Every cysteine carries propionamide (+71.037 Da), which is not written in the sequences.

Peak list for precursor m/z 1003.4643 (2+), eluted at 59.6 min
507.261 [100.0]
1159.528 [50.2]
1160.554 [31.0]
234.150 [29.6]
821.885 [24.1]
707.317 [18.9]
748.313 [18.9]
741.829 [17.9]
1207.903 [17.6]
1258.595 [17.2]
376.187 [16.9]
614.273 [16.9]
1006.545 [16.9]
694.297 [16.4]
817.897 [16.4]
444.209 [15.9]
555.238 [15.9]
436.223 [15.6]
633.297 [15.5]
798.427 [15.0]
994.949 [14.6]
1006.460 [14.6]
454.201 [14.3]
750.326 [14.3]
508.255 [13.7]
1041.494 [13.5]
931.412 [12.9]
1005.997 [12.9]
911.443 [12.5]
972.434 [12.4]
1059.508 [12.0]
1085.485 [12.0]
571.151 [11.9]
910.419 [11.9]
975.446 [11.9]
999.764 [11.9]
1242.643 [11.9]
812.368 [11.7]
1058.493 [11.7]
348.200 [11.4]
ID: GEADVEFVTHEDAVAAMSK (prob. 0.90)
Modified residues: none; Chemical formula: C85H132N22O32S; Error: +2.1 ppm; Matched intensity: 42%; Backbone bonds with an ion: 7 of 18; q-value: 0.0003; Protein's organism: Homo sapiens; Neutral mass: 2004.914 Da; Specificity: one end was not made by the enzyme
Fragment assignments: y4 (436.223), y5 (507.261), y10 (1058.493), y11 (1159.528), y12 (1258.595), y17^2 (910.419), b7 (748.313), b10 (1085.485), b14^2 (750.326), b5-18 (454.201), b16-18^2 (812.368), precursor-17^2 (994.949), int(VEF) (376.187)

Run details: Organism(s): Homo sapiens. Peptides were produced with trypsin as the protease. The experiment used timsTOF Pro as its mass spectrometer.